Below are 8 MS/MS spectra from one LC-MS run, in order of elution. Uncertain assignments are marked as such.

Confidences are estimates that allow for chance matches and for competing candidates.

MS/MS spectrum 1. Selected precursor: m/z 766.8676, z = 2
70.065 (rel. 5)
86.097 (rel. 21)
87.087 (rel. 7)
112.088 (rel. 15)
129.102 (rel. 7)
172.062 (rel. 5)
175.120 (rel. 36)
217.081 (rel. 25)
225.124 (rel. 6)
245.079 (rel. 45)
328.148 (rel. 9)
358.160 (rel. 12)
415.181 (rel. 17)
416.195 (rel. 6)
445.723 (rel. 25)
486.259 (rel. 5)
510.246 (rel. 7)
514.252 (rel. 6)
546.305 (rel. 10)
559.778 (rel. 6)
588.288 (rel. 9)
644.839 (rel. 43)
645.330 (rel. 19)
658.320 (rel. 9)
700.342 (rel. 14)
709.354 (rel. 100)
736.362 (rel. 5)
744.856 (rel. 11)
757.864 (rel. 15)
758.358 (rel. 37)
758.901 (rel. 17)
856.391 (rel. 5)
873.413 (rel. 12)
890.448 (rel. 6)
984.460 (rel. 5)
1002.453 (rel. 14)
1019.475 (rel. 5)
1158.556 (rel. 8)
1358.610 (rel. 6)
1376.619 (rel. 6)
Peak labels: 175.120: y1 +R, 546.305: y4 +TNR, 890.448: y7 +NTE, 445.723: y7(2+), 1019.475: y8 +E, 510.246: y8(2+), 559.778: y9(2+) +V, 588.288: y10(2+) +G, 644.839: y11(2+) +L, 709.354: y12(2+) +E, 245.079: b2 +DE, 358.160: b3 +L, 415.181: b4 +G, 514.252: b5 +V, 1358.610: b12, 658.320: y5-17, 873.413: y7-17, 1002.453: y8-17, 1158.556: y10-17, 700.342: y12-18(2+), 217.081: a2, 486.259: a5, 757.864: p-18(2+), 758.358: p-17(2+), 86.097: L/I immonium, 112.088: R-17 immonium, 645.330: y11(2+)+i
Rank 1: DELGVENTETNRR
Est. probability: 0.99
Other contenders: none close
PTMs: none | Elemental formula: C60H101N21O26 | Calculated mass: 1531.7227 Da | Intensity explained: 85%

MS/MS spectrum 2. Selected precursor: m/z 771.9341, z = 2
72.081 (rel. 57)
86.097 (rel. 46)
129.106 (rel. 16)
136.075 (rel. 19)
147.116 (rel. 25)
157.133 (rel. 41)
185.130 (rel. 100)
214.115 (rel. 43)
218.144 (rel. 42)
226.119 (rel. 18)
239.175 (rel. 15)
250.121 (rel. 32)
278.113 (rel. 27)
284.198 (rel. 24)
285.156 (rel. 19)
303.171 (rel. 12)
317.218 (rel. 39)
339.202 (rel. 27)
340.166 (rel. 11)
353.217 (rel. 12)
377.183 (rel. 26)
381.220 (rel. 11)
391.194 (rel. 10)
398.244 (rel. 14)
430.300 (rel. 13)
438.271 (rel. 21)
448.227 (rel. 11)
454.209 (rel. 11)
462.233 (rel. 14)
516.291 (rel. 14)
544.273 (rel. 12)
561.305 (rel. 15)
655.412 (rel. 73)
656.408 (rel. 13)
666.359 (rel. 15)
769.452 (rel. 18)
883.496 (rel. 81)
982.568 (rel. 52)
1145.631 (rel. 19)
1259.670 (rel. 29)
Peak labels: 147.116: y1 +K, 218.144: y2 +A, 317.218: y3 +V, 430.300: y4 +I, 655.412: y6 +PQ, 769.452: y7 +N, 883.496: y8 +N, 982.568: y9 +V, 1145.631: y10 +Y, 1259.670: y11 +N, 185.130: b2 +LA, 284.198: b3 +V, 398.244: b4 +N, 561.305: b5 +Y, 129.106: y1-18, 381.220: b4-17, 544.273: b5-17, 157.133: a2, 214.115: int(VN), 226.119: int(PQ), 250.121: int(NY-28), 278.113: int(NY), 285.156: int(AVN), 339.202: int(PQI), 340.166: int(NPQ), 377.183: int(VNY), 438.271: int(PQIV), 454.209: int(NNPQ), 72.081: V immonium, 86.097: L/I immonium, 136.075: Y immonium, 656.408: y6+i
Rank 1: LAVNYVNNPQIVAK
Est. probability: 0.99
Other contenders: none close
PTMs: none | Elemental formula: C70H115N19O20 | Calculated mass: 1541.8566 Da | Intensity explained: 91%

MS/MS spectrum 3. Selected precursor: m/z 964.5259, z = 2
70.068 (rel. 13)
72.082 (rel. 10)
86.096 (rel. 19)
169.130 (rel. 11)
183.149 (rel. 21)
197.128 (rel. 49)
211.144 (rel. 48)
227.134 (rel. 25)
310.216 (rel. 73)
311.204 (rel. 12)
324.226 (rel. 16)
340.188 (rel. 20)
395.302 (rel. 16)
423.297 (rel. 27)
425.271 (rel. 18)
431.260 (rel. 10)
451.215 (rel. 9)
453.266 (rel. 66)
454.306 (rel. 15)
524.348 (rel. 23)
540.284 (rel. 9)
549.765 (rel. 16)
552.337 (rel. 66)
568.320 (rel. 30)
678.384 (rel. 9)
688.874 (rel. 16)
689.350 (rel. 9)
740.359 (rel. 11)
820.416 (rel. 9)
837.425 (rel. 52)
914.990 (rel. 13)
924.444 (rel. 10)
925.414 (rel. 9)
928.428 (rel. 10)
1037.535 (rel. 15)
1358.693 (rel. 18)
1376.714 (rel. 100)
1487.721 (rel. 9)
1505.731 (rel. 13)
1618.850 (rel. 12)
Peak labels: 431.260: y4, 568.320: y5 +H, 740.359: y7 +GD, 837.425: y8 +P, 924.444: y9 +S, 1037.535: y10 +L, 1376.714: y13 +PEI, 688.874: y13(2+), 1505.731: y14 +E, 1618.850: y15 +I, 914.990: y17(2+) +PI, 197.128: b2 +VP, 310.216: b3 +I, 423.297: b4 +I, 552.337: b5 +E, 1358.693: y13-18, 1487.721: y14-18, 169.130: a2, 395.302: a4, 524.348: a5, 183.149: int(PI-28), 211.144: int(PI), 324.226: int(PII), 340.188: int(IEP), 453.266: int(PIIE), 70.068: P immonium, 72.082: V immonium, 86.096: L/I immonium
Rank 1: VPIIEPEILSPGDHGINK
Est. probability: 0.99
Other contenders: none close
PTMs: none | Elemental formula: C87H142N22O27 | Calculated mass: 1927.0415 Da | Intensity explained: 84%

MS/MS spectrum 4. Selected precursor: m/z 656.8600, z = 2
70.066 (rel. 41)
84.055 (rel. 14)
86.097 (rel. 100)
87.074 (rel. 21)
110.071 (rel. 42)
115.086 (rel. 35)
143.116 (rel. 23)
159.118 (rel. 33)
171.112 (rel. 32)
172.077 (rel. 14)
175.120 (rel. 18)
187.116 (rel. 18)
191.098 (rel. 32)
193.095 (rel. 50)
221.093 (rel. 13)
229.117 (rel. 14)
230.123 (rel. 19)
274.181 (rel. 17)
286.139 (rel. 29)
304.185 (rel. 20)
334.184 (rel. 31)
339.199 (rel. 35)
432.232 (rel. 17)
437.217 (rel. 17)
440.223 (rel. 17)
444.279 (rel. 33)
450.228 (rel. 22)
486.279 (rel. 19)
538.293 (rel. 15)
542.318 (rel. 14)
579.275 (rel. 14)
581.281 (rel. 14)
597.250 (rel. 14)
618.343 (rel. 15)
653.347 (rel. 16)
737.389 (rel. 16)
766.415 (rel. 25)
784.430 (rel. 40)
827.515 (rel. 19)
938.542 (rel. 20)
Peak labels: 191.098: y2 +TA, 304.185: y3 +L, 432.232: y4 +Q, 221.093: b2 +GY, 334.184: b3 +I, 784.430: b7, 538.293: y10-17(2+), 653.347: b6-18, 766.415: b7-18, 193.095: a2, 339.199: int(LPQ), 70.066: P immonium, 86.097: L/I immonium, 110.071: H immonium
Rank 1: GYIVHTLPQLTA
Est. probability: 0.90
Other contenders: none close
PTMs: none | Elemental formula: C61H97N15O17 | Calculated mass: 1311.7187 Da | Intensity explained: 48%

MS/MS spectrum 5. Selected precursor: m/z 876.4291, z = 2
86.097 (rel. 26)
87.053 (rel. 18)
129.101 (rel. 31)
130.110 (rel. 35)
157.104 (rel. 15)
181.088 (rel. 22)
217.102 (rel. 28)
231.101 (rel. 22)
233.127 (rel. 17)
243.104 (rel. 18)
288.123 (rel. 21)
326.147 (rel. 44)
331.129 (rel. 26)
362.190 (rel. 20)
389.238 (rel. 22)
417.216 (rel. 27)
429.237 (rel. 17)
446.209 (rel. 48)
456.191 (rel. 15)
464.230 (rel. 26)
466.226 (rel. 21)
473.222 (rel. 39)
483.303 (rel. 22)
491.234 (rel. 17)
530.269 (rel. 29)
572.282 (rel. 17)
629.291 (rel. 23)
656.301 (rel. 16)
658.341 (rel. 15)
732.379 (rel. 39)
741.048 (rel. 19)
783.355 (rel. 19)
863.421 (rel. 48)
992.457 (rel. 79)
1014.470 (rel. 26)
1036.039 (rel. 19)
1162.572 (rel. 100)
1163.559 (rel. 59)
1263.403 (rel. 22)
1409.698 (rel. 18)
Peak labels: 732.379: y6, 863.421: y7 +M, 992.457: y8 +E, 1162.572: y10 +GL, 658.341: y5-17, 326.147: b5-18, 473.222: b6-18, 572.282: b7-18, 86.097: L/I immonium, 1163.559: y10+i
Rank 1: TGGAGFVGLEMGSVWQR
Est. probability: 0.90
Other contenders: none close
PTMs: none | Elemental formula: C77H118N22O23S | Calculated mass: 1750.8461 Da | Intensity explained: 41%

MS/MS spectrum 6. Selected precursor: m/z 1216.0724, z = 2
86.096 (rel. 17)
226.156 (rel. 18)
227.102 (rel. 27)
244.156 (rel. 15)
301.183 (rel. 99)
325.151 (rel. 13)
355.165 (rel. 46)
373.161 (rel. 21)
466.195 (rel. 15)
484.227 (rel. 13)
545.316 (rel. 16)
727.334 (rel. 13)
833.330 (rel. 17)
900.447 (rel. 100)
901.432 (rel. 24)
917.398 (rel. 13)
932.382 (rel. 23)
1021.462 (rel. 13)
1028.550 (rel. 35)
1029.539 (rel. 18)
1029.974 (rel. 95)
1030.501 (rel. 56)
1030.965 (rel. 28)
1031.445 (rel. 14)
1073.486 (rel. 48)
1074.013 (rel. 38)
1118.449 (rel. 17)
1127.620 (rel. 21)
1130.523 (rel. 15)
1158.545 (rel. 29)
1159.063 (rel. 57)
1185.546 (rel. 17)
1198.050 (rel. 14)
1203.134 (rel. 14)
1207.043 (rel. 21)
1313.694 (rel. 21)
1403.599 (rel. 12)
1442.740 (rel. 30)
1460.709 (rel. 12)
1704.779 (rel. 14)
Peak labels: 244.156: y2 +PK, 301.183: y3 +G, 545.316: y5 +MI, 900.447: y8 +PEE, 1028.550: y9 +K, 1127.620: y10 +V, 1313.694: y11 +W, 1442.740: y12 +E, 1704.779: y14 +FD, 1029.974: y17(2+) +PEQ, 1073.486: y18(2+) +S, 1158.545: y20(2+) +GI, 373.161: b4, 727.334: b7 +PEQ, 1118.449: b10 +FDE, 1403.599: b12 +WV, 226.156: y2-18, 1021.462: y17-17(2+), 355.165: b4-18, 1207.043: p-18(2+), 227.102: int(PE), 484.227: int(KPEE), 86.096: L/I immonium, 1029.539: y9+i, 1159.063: y20(2+)+i
Rank 1: N[+0.9840]GISPEQFDEWVKPEEMIGPK
Est. probability: 0.95
Other contenders: none close
PTMs: deamidation on N1 | Elemental formula: C109H163N25O36S | Calculated mass: 2430.1413 Da | Intensity explained: 72%

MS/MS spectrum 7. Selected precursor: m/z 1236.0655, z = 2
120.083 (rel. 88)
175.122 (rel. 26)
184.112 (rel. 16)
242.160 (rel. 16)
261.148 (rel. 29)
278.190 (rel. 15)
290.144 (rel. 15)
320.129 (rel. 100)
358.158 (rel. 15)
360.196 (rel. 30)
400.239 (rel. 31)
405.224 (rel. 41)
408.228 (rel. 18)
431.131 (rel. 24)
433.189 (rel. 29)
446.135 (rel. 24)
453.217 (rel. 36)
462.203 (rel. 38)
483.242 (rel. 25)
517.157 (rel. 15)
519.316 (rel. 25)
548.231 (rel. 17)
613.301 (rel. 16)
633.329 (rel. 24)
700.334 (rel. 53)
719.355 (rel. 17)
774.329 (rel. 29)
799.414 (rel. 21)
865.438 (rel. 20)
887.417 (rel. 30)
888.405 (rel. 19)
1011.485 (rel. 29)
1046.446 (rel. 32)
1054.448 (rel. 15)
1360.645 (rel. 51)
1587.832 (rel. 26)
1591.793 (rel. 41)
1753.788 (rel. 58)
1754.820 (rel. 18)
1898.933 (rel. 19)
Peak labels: 175.122: y1 +R, 290.144: y2 +D, 453.217: y3 +Y, 774.329: y6 +SSF, 887.417: y7 +L, 1360.645: y12, 1753.788: y15 +YTE, 320.129: b3 +GDF, 1011.485: y18-17(2+), 700.334: b7-18, 120.083: F immonium, 888.405: y7+i, 1754.820: y15+i
Rank 1: GDFLGDIYTEESVSALSSFYDR
Est. probability: 0.90
Other contenders: none close
PTMs: none | Elemental formula: C110H159N25O40 | Calculated mass: 2470.1176 Da | Intensity explained: 46%

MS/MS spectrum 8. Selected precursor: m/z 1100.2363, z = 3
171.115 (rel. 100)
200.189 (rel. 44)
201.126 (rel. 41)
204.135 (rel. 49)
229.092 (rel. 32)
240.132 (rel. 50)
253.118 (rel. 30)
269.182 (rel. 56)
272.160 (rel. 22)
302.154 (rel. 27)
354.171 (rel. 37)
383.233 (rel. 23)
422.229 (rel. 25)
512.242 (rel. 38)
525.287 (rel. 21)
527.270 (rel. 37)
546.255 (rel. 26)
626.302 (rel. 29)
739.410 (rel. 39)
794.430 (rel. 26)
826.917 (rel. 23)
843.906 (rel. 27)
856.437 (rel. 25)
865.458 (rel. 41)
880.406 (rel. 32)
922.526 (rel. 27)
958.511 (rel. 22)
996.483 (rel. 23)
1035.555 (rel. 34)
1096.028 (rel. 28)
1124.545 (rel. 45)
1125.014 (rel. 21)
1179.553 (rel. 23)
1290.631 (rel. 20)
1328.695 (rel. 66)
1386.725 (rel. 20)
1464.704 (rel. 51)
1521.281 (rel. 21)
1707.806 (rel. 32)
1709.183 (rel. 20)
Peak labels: 204.135: y2 +GK, 422.229: y4 +AF, 794.430: y8, 865.458: y9 +A, 996.483: y10 +M, 1179.553: y24(2+), 201.126: b2 +IS, 240.132: b3-18, 626.302: b7-17, 922.526: b10-18, 1035.555: b11-18
Rank 1: ISGLGTNPLSLGMGASGGDKFLLDMATTAVAFGK via the M+1 peak
Est. probability: 0.50
Other contenders: ISGLGTN[+0.9840]PLSLGMGASGGDKFLLDMATTAVAFGK [0.05]; other [0.45]
A deamidated peptide is hard to tell from a heavier isotope of the unmodified one.

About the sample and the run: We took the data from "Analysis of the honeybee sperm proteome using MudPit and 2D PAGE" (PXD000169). The biological source of the sample is Apis mellifera. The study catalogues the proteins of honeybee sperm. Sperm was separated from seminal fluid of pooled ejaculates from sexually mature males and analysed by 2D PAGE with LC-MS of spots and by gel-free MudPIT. The sample: material: sperm; time: adult male, 2-3 weeks after emergence; method: MudPIT, strong cation exchange then C18, Agilent QTOF. Protease for the digest: trypsin.